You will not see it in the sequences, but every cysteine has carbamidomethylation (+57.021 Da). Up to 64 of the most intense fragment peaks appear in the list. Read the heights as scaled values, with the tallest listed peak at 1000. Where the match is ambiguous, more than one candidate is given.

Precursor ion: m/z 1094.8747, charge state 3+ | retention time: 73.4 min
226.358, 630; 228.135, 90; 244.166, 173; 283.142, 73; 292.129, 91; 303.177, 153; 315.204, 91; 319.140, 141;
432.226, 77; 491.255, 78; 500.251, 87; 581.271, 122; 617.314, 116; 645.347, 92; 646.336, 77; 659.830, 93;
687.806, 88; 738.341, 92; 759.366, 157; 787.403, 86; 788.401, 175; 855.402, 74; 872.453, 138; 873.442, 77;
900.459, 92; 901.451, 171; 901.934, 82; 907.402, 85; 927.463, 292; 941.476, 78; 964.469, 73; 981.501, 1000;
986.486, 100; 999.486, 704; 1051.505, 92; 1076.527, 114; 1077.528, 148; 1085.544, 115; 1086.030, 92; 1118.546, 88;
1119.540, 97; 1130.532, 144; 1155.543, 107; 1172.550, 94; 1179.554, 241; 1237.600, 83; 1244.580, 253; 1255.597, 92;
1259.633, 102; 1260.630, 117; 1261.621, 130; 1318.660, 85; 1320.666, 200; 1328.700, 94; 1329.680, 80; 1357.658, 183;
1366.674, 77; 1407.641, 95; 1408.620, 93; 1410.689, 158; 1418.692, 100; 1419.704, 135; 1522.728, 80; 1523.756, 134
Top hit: NGFIQSLKDDPSQSAN[Ammonia-loss]VLGEAQKLNDSQAPK 0.15 / NGFIQSLKDDPSQSANVLGEAQ[Ammonia-loss]KLNDSQAPK 0.10 / NGFIQSLKDDPSQ[Ammonia-loss]SANVLGEAQKLNDSQAPK 0.10
Assignments, assuming the first:
244.17 → y2
315.20 → y3
759.37 → y7
872.45 → y8
1328.70 → y12
1318.66 → y25^2+
319.14 → b3
432.23 → b4
1118.55 → b10
986.49 → b9-NH3
1119.54 → b10 M+1

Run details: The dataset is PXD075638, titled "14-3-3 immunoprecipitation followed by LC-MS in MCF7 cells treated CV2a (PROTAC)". Taxonomy: Homo sapiens. Recorded for this sample: strain: MCF7; material: cells; extract: pan-14-3-3 immunoprecipitation. Proteins were subjected to digestion with trypsin. Acquired on Orbitrap Exploris 480 with HCD.